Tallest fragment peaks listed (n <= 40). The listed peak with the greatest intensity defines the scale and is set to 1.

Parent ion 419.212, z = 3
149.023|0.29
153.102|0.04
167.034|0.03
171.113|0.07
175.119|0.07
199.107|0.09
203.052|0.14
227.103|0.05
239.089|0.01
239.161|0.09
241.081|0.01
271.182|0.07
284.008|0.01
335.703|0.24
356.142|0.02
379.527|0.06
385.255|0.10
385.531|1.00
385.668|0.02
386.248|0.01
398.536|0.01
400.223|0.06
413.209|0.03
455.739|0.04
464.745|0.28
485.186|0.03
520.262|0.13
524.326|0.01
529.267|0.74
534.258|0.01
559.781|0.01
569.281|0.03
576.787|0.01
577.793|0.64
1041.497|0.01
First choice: TPEEEERPLR
Reliability: 99%
Other candidates: n/a
PTMs: none; Chemical formula: C52H86N16O20; Theoretical neutral mass: 1254.6204 Da; Explained intensity: 83%; Source protein: Soluble scavenger receptor cysteine-rich domain-containing protein SSC5D (SSC5D, A1L4H1); Species: Homo sapiens; Residues the ladder does not order: P8-L9
Peak identities:
- a2+, 171.11
- y1+, 175.12
- b2+, 199.11
- int. PE, 227.10
- y4++, 271.18
- y5++, 335.70
- int. PEE, 356.14
- y3+, 385.26
- y9+++, 385.53
- y6++, 400.22
- parent-H2O+++, 413.21
- y7-H2O++, 455.74
- y7++, 464.75
- int. PEEE, 485.19
- y8-H2O++, 520.26
- y4-NH3+, 524.33
- y8++, 529.27
- y9-NH3++, 569.28
- y9++, 577.79

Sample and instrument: In terms of species, the sample is from Homo sapiens. Ion dissociation was performed by HCD.